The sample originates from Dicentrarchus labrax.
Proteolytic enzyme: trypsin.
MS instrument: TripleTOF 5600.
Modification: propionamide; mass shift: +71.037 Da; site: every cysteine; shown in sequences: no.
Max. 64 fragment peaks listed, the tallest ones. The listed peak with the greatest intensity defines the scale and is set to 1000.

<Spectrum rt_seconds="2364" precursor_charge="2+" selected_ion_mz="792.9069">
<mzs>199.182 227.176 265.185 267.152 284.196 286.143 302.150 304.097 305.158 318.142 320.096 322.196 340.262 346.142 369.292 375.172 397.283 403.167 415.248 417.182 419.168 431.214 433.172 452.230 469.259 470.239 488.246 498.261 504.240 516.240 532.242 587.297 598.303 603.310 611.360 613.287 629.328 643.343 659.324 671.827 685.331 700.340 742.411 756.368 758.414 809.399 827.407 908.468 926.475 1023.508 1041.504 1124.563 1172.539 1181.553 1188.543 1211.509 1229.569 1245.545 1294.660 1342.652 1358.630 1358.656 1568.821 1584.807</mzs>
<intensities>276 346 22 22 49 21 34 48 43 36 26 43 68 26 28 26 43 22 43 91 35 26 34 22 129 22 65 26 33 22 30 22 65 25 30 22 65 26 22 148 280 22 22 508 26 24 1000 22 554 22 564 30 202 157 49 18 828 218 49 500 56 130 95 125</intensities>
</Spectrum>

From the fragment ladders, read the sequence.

The precursor is at m/z 792.9069, its charge is 2+, and its neutral mass is 1583.799 Da.

Reading from the C-terminal end, the y series starts at water plus a proton (19.018):
y? 469.259: +450.241 = a gap that this step does not resolve
y? 598.303: +129.044 = E
y? 685.331: +87.028 = S
y? 756.368: +71.037 = A
y? 827.407: +71.039 = A
y? 926.475: +99.068 = V
y? 1041.504: +115.029 = D
y? 1188.543: +147.039 = M(+15.99)
y? 1245.545: +57.002 = G
y? 1358.630: +113.085 = L/I
Between the last y ion and the whole peptide (MH+): 226.18 = perhaps L/I + L/I

b series, read from the N-terminus, starting from a proton (1.007):
b2 227.176: +226.169 = perhaps L/I + L/I
b3 340.262: +113.086 = L/I
b4 397.283: +57.021 = G
b? 758.414: +361.131 = a gap that this step does not resolve

That gives [gap 226.169]LGM(+15.99)DVAASE[gap 450.241]; these steps do not settle the rest. Each L may be isoleucine.

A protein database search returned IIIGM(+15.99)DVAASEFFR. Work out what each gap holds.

226.169: II, 226.168 by calculation
450.241: FFR, 450.238 by calculation
Total: 1583.802 Da calculated, 1583.799 Da from the precursor.

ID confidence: 99%
Annotated peaks:
199.182  a2
227.176  b2
284.196  internal-IIG
286.143  internal-DVA
305.158  y2-NH3
340.262  b3
397.283  b4
452.230  y3-NH3
469.259  y3
598.303  y4
685.331  y5
756.368  y6
758.414  b7
809.399  y7-H2O
827.407  y7
908.468  y8-H2O
926.475  y8
1023.508  y9-H2O
1041.504  y9
1188.543  y10
1245.545  y11
1358.630  y12
1584.807  precursor